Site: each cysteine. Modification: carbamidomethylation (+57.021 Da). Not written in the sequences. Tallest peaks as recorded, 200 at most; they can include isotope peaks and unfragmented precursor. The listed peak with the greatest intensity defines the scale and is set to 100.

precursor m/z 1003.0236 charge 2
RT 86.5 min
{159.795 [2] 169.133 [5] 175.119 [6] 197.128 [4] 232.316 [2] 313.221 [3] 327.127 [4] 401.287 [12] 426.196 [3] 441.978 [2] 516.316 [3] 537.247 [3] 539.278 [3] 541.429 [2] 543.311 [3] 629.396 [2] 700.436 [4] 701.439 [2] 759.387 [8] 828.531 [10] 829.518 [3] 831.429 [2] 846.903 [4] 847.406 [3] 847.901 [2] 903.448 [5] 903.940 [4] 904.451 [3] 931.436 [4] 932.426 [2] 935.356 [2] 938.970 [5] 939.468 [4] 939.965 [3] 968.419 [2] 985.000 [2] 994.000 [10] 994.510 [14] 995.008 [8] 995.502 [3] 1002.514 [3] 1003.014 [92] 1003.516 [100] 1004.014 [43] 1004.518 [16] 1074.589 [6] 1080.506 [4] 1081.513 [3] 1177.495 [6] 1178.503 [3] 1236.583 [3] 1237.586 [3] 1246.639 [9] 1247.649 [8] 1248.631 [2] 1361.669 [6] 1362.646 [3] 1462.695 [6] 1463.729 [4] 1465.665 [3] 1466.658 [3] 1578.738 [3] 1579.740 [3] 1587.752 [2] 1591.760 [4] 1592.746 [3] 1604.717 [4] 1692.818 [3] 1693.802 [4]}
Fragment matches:
y1	175.12
y3	401.29
y4	516.32
y5	629.40
y6	700.44
y7	828.53
y9	1074.59
y11	1246.64
y12	1361.67
y13	1462.70
y14	1591.76
y15	1692.82
y15^2	846.90
y16^2	903.45
y17^2	938.97
b3	313.22
b5	543.31
b7	759.39
b9	931.44
b11	1177.50
b15	1604.72
prec-18^2	994.00
prec-17^2	994.51
prec^2	1003.01
y6 M+1	701.44
y15^2 M+1	847.41
y15^2 M+2	847.90
y17^2 M+1	939.47
y17^2 M+2	939.97
prec-17^2 M+1	995.01
prec-17^2 M+2	995.50
prec^2 M+1	1003.52
prec^2 M+2	1004.01
prec^2 M+3	1004.52
b11 M+1	1178.50
y11 M+1	1247.65
Match: KALTETDGDMDKAIDLLR
Reliability: 90%
Other contenders: none in contention
Elemental formula: C84H145N23O31S; Mass error: +6.4 ppm; Share of listed intensity explained: 82%; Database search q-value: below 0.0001; From protein: Elongation factor Ts (tsf, A0ABM5LWE4); Protein's organism: Bacillus atrophaeus; Neutral mass: 2004.033 Da
Another precursor seems to contribute: NDPVINDGVIDDTVTDSSK (2+, m/z 1002.48): b3 327.13, b4 426.20, y5 537.25, b5 539.28, y10 1080.51, y14 1465.67, y15 1578.74

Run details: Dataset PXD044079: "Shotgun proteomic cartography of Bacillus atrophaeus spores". Sample organism: Bacillus atrophaeus ATCC 9372. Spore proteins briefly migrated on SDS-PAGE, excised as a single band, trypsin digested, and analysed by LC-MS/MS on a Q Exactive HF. The sample was digested using trypsin. The measurements were made on Q Exactive HF.